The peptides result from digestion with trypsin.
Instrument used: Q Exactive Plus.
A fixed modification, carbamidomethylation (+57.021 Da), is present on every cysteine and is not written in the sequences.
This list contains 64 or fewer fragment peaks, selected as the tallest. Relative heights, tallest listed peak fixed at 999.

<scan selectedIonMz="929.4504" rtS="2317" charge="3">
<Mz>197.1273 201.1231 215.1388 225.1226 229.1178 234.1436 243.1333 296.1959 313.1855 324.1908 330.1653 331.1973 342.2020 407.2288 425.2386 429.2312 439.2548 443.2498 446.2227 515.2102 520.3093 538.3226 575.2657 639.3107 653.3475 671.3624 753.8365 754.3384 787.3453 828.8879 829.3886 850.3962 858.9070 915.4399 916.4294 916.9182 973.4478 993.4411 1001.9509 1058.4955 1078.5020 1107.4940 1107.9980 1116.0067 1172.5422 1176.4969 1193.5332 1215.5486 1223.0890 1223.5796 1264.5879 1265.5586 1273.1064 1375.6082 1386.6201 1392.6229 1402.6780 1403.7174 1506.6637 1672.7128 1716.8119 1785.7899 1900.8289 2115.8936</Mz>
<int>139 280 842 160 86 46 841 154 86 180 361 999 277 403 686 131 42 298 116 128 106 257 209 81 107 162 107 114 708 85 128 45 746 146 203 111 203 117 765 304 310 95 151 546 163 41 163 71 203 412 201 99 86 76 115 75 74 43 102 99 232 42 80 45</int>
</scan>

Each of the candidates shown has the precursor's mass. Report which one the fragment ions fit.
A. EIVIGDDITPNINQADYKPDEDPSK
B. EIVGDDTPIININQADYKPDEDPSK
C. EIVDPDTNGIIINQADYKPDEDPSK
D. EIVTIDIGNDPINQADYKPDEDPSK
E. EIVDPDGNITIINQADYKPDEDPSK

Answer: D
For the b and y ions, the match counts are 15 for A, 15 for B, 15 for C, 23 for D and 15 for E.

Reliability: 0.99
Annotated peaks:
| m/z | ion |
|---|---|
| 201.12 | internal VT |
| 215.14 | a2 |
| 225.12 | b2-H2O |
| 229.12 | internal ID |
| 234.14 | y2 |
| 243.13 | b2 |
| 313.19 | y3-H2O |
| 324.19 | b3-H2O |
| 330.17 | internal TID |
| 331.20 | y3 |
| 342.20 | b3 |
| 425.24 | b4-H2O |
| 429.23 | internal VTID |
| 443.25 | b4 |
| 446.22 | y4 |
| 538.32 | b5-H2O |
| 575.27 | y5 |
| 639.31 | internal PINQAD |
| 653.35 | b6-H2O |
| 671.36 | b6 |
| 753.84 | y13++ |
| 754.34 | y13++ M+1 |
| 787.35 | y7 |
| 850.40 | y15-NH3++ |
| 858.91 | y15++ |
| 915.44 | y8 |
| 916.43 | y16++ |
| 973.45 | y17++ |
| 993.44 | y18-NH3++ |
| 1001.95 | y18++ |
| 1058.50 | y19++ |
| 1078.50 | y9 |
| 1107.49 | y20-NH3++ |
| 1108.00 | y20-NH3++ M+1 |
| 1116.01 | y20++ |
| 1172.54 | y21++ |
| 1176.50 | y10-NH3 |
| 1193.53 | y10 |
| 1375.61 | y12-NH3 |
| 1392.62 | y12 |
| 1506.66 | y13 |
| 1716.81 | y15 |